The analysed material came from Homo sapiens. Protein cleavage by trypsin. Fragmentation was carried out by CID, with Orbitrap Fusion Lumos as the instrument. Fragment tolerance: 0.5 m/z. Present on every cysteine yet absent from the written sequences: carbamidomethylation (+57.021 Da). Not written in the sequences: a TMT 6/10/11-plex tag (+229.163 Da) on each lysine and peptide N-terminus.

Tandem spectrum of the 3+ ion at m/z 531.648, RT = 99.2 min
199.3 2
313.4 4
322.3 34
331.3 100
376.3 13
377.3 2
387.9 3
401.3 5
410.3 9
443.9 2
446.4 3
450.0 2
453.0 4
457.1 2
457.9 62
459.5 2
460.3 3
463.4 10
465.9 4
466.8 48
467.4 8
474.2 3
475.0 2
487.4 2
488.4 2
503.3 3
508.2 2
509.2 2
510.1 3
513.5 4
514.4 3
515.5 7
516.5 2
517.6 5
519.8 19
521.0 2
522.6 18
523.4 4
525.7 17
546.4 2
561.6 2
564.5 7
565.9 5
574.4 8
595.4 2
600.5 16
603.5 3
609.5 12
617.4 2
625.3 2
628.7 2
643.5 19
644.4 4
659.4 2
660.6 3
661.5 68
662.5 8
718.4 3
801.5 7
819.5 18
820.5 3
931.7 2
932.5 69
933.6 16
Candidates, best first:
#1 YPIDTLPTSK [99%]
Modifications: only the fixed ones
Monoisotopic mass: 1591.9227 Da
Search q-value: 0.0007
From protein: Lysocardiolipin acyltransferase 1 (LCLAT1, Q6UWP7)
Position in protein: 288-297
Neutral mass: 1591.922 Da
Residues the ladder does not order: Y1-I3
Identified fragments:
199.3 2 ?
313.4 4 ?
322.3 34 ?
331.3 100 y_4^2
376.3 13 y_1
377.3 2 y_1+i
387.9 3 y_5^2
401.3 5 ?
410.3 9 b_5^2
443.9 2 ?
446.4 3 ?
450.0 2 ?
453.0 4 ?
457.1 2 ?
457.9 62 b_6-H2O^2
459.5 2 ?
460.3 3 ?
463.4 10 y_2
465.9 4 ?
466.8 48 b_6^2
467.4 8 ?
474.2 3 ?
475.0 2 ?
487.4 2 ?
488.4 2 ?
503.3 3 ?
508.2 2 ?
509.2 2 ?
510.1 3 ?
513.5 4 ?
514.4 3 ?
515.5 7 b_7^2
516.5 2 ?
517.6 5 ?
519.8 19 ?
521.0 2 ?
522.6 18 ?
523.4 4 ?
525.7 17 precursor-H2O^3
546.4 2 ?
561.6 2 ?
564.5 7 y_3
565.9 5 b_8^2
574.4 8 ?
595.4 2 ?
600.5 16 b_9-H2O^2
603.5 3 b_3
609.5 12 b_9^2
617.4 2 ?
625.3 2 ?
628.7 2 ?
643.5 19 y_4-H2O
644.4 4 y_4-H2O+i
659.4 2 ?
660.6 3 ?
661.5 68 y_4
662.5 8 y_4+i
718.4 3 b_4
801.5 7 b_5-H2O
819.5 18 b_5
820.5 3 b_5+i
931.7 2 ?
932.5 69 b_6
933.6 16 b_6+i